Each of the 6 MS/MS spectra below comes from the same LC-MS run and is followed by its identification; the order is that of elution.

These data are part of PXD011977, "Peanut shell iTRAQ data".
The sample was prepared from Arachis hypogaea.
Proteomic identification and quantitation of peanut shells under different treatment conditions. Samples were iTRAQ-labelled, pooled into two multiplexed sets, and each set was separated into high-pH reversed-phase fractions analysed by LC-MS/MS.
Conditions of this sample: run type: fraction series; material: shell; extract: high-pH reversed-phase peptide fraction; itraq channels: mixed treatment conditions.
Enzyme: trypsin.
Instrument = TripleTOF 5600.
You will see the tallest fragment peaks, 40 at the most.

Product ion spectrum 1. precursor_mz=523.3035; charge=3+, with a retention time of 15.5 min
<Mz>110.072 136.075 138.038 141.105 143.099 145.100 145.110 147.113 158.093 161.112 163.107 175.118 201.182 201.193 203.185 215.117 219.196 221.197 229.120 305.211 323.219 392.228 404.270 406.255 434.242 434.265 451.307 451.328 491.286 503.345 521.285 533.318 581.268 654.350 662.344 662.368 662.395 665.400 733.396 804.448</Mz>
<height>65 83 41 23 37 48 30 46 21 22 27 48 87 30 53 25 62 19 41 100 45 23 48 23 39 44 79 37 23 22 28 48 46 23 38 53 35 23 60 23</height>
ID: (itraq8)-EVEAAVDVK(itraq8) - 90%
Monoisotopic mass: 1566.9078 Da
Precursor mass error: -12.2 ppm
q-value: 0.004
Labelled peaks: tag ion at 305.211; a(1) at 406.255; b(2) at 533.318; b(3) at 662.368; b(4) at 733.396; b(5) at 804.448

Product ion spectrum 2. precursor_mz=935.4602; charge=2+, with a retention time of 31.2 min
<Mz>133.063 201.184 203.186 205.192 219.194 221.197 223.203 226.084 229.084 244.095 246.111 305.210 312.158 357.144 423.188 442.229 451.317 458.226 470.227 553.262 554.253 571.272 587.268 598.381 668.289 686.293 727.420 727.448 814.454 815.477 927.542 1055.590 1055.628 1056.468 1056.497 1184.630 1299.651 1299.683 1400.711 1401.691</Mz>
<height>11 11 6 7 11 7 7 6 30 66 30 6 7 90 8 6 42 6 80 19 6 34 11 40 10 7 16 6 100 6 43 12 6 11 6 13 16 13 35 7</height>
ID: (ac)-ADQLTDEQISEFK(itraq8) - 99%
Monoisotopic mass: 1868.9310 Da
Precursor mass error: -13.5 ppm
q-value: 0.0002
Labelled peaks: b(2) at 229.084; tag ion at 305.210; b(3) at 357.144; a(4) at 442.229; y(1) at 451.317; internal DQLT at 458.226; b(4) at 470.227; b(5)-H2O at 553.262; b(5)-NH3 at 554.253; b(5) at 571.272; y(2) at 598.381; b(6)-H2O at 668.289; b(6) at 686.293; y(3) at 727.420; y(4) at 814.454; y(5) at 927.542; y(6) at 1055.590; b(9) at 1056.497; y(7) at 1184.630; y(8) at 1299.683; y(9) at 1400.711

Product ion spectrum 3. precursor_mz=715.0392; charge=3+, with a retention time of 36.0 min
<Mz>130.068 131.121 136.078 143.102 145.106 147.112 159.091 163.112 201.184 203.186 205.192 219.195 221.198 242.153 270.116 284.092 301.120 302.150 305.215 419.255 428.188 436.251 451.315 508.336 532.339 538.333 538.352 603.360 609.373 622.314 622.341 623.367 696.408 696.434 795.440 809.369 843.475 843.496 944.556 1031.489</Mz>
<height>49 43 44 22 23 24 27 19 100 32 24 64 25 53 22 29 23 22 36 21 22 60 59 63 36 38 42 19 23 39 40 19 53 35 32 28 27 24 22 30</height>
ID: (itraq8)-MWPDGWTAVTADGK(itraq8) - 90%
Monoisotopic mass: 2142.1029 Da
Precursor mass error: -3.3 ppm
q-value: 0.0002
Labelled peaks: imm W at 159.091; b(1) at 436.251; y(1) at 451.315; y(2) at 508.336; b(2) at 622.341; y(3) at 623.367; y(5) at 795.440

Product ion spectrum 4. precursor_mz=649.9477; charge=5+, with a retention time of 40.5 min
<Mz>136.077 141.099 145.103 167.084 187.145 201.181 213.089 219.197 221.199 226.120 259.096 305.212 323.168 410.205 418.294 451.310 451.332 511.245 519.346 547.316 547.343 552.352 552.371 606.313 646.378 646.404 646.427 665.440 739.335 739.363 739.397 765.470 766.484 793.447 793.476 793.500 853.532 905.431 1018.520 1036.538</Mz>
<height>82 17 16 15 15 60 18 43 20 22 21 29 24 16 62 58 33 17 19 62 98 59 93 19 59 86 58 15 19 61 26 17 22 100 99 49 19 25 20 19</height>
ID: (itraq8)-LEVFPPQSTLDPSIYGDQTSTITK(itraq8) - 90%
Monoisotopic mass: 3244.7328 Da
Precursor mass error: -9.5 ppm
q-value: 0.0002
Labelled peaks: imm Y at 136.077; tag ion at 305.212; internal PPQ at 323.168; b(1) at 418.294; y(1) at 451.310; internal PPQST at 511.245; a(2) at 519.346; b(2) at 547.343; y(2) at 552.371; b(3) at 646.404; y(3) at 665.440; y(4) at 766.484; b(4) at 793.476; y(5) at 853.532

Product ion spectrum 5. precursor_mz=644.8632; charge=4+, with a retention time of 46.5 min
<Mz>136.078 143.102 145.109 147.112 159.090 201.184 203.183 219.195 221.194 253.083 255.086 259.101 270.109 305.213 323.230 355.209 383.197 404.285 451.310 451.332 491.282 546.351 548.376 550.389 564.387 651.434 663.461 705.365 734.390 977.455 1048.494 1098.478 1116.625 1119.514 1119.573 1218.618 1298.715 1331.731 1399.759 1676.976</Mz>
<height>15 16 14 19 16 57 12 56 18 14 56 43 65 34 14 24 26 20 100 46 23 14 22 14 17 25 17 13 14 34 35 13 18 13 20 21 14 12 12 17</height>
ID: (itraq8)-WNEQDAAVLVPGDIISIK(itraq8) - 90%
Monoisotopic mass: 2575.4471 Da
Precursor mass error: -9.1 ppm
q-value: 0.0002
Labelled peaks: imm W at 159.090; internal PGD at 270.109; tag ion at 305.213; y(1) at 451.310; y(3) at 651.434; b(3) at 734.390; b(5) at 977.455; b(6) at 1048.494; b(8) at 1218.618

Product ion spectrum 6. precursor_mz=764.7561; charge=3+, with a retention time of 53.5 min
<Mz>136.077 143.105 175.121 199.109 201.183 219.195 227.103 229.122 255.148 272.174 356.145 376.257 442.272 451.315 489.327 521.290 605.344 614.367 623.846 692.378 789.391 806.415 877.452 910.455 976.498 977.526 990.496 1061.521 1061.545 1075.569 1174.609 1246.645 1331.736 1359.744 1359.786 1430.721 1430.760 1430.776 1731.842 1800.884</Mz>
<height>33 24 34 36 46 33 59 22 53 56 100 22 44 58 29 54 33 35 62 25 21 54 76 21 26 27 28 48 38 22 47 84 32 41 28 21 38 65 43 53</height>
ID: (itraq8)-AIEENEALFLMLYK(itraq8) - 90%
Monoisotopic mass: 2291.2697 Da
Precursor mass error: -10.1 ppm
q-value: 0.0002
Labelled peaks: imm Y at 136.077; b(1) at 376.257; y(1) at 451.315; b(2) at 489.327; y(2) at 614.367; b(6) at 990.496; b(7) at 1061.545; b(8) at 1174.609